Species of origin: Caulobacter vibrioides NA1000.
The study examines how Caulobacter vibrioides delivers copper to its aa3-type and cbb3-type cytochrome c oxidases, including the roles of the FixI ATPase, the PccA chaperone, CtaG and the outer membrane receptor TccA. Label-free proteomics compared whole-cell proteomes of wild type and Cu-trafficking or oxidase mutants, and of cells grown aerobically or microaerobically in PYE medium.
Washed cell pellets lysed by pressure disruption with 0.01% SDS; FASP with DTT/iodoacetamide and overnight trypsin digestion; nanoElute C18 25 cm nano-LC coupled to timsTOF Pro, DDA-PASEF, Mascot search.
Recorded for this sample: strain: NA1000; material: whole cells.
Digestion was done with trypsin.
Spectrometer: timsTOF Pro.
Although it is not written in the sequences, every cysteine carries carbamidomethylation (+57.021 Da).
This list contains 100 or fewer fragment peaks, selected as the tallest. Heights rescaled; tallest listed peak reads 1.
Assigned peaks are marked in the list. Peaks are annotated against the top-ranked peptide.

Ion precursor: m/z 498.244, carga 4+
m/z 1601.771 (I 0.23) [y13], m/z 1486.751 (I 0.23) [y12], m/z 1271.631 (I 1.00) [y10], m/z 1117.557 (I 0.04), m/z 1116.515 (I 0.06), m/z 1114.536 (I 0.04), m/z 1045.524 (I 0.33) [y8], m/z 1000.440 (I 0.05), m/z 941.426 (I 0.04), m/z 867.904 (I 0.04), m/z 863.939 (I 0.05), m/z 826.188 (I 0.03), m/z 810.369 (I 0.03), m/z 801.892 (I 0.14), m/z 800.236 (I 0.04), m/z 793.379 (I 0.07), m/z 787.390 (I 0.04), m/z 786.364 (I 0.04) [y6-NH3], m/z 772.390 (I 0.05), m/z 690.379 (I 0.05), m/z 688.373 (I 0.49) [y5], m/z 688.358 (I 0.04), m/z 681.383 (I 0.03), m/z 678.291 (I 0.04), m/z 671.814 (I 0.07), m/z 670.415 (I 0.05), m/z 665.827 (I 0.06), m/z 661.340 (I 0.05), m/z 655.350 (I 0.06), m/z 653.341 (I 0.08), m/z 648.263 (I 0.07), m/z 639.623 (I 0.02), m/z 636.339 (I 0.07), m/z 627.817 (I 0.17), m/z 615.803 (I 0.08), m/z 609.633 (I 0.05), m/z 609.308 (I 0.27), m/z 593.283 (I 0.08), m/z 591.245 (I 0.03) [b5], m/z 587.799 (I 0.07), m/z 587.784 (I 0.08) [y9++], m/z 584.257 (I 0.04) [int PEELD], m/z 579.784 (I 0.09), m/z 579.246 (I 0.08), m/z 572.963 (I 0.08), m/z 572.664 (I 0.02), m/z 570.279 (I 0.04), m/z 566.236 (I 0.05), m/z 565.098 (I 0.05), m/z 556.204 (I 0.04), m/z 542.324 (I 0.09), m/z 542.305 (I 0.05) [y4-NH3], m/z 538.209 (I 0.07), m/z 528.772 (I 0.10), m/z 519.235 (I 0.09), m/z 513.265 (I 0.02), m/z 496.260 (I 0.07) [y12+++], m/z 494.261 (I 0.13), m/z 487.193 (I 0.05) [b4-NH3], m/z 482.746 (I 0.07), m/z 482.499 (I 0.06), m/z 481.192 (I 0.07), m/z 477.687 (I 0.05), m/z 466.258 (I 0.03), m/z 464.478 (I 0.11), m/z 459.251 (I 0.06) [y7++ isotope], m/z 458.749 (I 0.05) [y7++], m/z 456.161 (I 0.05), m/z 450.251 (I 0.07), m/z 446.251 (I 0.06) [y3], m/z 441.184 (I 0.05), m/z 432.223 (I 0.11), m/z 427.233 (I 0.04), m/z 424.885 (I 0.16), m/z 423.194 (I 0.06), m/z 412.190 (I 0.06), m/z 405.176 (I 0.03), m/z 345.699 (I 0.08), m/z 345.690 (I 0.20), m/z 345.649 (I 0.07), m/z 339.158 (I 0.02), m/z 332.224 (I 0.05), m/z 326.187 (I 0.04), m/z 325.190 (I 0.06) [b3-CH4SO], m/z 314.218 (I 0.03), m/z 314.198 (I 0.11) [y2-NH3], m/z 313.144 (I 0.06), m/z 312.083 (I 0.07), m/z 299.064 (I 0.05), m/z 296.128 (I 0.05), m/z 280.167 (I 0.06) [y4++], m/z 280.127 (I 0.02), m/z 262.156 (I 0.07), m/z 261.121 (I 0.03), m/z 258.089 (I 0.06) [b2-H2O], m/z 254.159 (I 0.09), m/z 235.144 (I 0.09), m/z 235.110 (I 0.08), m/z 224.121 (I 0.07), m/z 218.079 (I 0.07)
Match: M[+15.9949]QIDSKPEELDEIDRR
How sure: very high
Modified residues: oxidation on M1
Share of listed intensity explained: 37%
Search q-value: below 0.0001
Protein: Chaperone protein ClpB (clpB, Q9A9T4)
Position in protein: 403-418
Protein's organism: Caulobacter vibrioides
Residues whose order the peaks leave open: M1-I3, L10-D11, D14-R16